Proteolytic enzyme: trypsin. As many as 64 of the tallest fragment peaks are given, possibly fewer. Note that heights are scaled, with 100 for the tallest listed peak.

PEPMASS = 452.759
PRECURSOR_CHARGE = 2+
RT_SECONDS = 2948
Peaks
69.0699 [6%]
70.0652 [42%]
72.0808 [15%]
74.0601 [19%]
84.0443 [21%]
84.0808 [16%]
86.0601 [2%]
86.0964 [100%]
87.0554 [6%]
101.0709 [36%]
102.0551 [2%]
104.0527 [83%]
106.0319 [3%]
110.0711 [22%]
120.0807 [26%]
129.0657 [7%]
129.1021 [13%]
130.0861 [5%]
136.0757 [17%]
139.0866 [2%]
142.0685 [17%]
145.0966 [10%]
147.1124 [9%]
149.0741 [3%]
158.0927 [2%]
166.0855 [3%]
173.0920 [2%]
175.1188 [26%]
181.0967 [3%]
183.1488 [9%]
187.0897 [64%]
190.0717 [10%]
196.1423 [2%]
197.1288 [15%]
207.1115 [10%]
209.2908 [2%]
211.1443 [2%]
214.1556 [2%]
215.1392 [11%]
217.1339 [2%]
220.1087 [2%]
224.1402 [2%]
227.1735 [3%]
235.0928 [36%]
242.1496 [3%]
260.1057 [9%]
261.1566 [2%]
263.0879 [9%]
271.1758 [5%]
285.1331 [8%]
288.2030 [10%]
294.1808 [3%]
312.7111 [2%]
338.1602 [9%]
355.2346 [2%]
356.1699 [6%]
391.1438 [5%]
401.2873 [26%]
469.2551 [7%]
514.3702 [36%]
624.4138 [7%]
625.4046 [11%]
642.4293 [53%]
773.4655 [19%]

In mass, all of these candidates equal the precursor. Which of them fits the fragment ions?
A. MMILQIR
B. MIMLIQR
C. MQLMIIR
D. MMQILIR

Option D, MMQILIR. Matched b and y ions: 5 for A, 2 for B, 5 for C and 8 for D.

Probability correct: 0.99
Peak annotations: immonium Q-NH3 (84.04), immonium L/I (86.10), immonium Q (101.07), immonium M (104.05), y(1)-NH3+ (158.09), y(1)+ (175.12), internal QI-CO (214.16), internal IL (227.17), a(2)+ (235.09), internal QI (242.15), internal MQ (260.11), b(2)+ (263.09), y(2)-NH3+ (271.18), y(2)+ (288.20), internal QIL (355.23), b(3)+ (391.14), y(3)+ (401.29), y(4)+ (514.37), y(5)-NH3+ (625.40), y(5)+ (642.43), y(6)+ (773.47)